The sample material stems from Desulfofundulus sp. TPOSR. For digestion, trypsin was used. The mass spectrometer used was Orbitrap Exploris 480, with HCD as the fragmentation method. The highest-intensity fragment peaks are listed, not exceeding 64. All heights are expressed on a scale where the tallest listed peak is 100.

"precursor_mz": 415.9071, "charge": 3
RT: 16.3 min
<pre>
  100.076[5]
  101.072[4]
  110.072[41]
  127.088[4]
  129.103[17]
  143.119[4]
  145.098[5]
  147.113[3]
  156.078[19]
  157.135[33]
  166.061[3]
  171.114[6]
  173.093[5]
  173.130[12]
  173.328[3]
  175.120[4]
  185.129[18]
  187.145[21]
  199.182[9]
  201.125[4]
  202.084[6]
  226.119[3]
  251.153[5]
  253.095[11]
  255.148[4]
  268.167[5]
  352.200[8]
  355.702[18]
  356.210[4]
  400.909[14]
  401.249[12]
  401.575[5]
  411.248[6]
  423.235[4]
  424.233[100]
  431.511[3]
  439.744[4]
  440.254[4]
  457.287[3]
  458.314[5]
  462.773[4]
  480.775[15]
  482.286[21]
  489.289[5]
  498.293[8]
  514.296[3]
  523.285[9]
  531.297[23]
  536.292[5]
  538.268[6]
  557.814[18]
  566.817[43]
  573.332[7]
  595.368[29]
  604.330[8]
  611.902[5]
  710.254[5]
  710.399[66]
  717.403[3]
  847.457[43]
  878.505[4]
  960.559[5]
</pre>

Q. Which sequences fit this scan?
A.
- LATIHDIARVH	0.90

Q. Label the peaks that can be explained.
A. 156.08 y1 +H | 255.15 y2 +V | 411.25 y3 +R | 482.29 y4 +A | 595.37 y5 +I | 710.40 y6 +D | 355.70 y6^2 | 847.46 y7 +H | 424.23 y7^2 | 480.78 y8^2 +I | 531.30 y9^2 +T | 566.82 y10^2 +A | 185.13 b2 +LA | 557.81 y10-H2O^2 | 268.17 b3-H2O | 157.14 a2 | 145.10 int(AT-CO) | 173.09 int(AT) | 251.15 int(IH) | 253.10 int(HD) | 352.20 int(TIH) | 423.24 int(ATIH) | 110.07 imm. H